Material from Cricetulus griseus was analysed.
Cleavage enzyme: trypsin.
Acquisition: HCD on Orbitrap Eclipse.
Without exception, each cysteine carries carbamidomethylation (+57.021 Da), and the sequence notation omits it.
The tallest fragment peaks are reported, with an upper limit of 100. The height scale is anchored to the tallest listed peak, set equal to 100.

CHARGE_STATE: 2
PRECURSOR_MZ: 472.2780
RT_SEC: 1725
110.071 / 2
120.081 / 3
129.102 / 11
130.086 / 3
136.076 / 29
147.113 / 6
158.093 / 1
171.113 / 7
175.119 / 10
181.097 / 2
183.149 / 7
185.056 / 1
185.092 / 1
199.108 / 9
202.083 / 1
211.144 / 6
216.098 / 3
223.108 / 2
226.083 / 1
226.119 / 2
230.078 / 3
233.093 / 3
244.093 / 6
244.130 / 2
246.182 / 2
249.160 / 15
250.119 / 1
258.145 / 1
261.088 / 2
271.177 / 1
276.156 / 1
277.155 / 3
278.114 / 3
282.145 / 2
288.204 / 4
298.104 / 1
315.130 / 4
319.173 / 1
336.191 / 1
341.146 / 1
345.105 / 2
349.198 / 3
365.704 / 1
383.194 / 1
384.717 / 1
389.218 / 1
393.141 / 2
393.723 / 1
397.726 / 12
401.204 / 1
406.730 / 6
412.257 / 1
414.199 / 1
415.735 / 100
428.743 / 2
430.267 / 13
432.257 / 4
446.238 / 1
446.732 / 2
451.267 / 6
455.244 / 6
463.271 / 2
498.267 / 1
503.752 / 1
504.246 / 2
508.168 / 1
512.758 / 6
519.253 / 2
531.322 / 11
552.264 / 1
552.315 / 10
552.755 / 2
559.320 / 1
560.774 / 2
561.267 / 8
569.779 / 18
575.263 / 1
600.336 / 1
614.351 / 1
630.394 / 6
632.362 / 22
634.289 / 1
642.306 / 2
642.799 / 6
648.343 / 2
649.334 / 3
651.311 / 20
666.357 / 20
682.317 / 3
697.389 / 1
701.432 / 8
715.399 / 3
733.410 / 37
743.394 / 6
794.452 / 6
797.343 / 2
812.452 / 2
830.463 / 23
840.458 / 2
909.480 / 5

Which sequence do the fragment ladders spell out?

Precursor record: m/z 472.2780 | charge 2+ | neutral mass 942.541 Da.

y ladder (C-terminus first), start = water + proton (19.018):
y1 147.113: +128.095 = K
y2 246.182: +99.069 = V
y4 430.267: +184.085 = possibly P + S
y6 632.362: +202.095 = possibly A + M, or T + T
y7 733.410: +101.048 = T
y8 830.463: +97.053 = P
The gap from the last y ion to the whole peptide (MH+) is 113.09, which corresponds to L/I

The steps fix LPT(202.095 Da)(184.085 Da)VK, where a mass stands for residues that they leave open. Leu and Ile weigh the same, so both are written L.

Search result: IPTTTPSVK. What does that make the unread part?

TT weighs 202.095, for the gap of 202.095.
PS weighs 184.085, for the gap of 184.085.
Calculated mass 942.539 Da; observed 942.541 Da.

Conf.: 0.99
Assignments: {"y_8++": 415.735, "y_7": 733.410, "y_8": 830.463, "y_6": 632.362, "y_4": 430.267, "y_1-H2O": 129.102, "int. PT": 199.108, "int. PT-CO": 171.113, "a_2": 183.149, "y_8-H2O++": 406.730, "y_1": 147.113, "b_2": 211.144, "y_1-NH3": 130.086, "y_7-H2O": 715.399, "y_8-H2O": 812.452, "int. PT-H2O": 181.097, "parent-H2O++": 463.271, "y_2": 246.182, "y_6-H2O": 614.351, "int. PTTT": 401.204, "int. PS": 185.092, "y_4-H2O": 412.257}
Further peaks fit a co-eluting peptide: NEAVVISGR [z=2] - y_1 175.119, b_2 244.093, b_3 315.130, y_3 319.173, b_4 414.199, y_4 432.257, y_5 531.322, y_6 630.394, y_7 701.432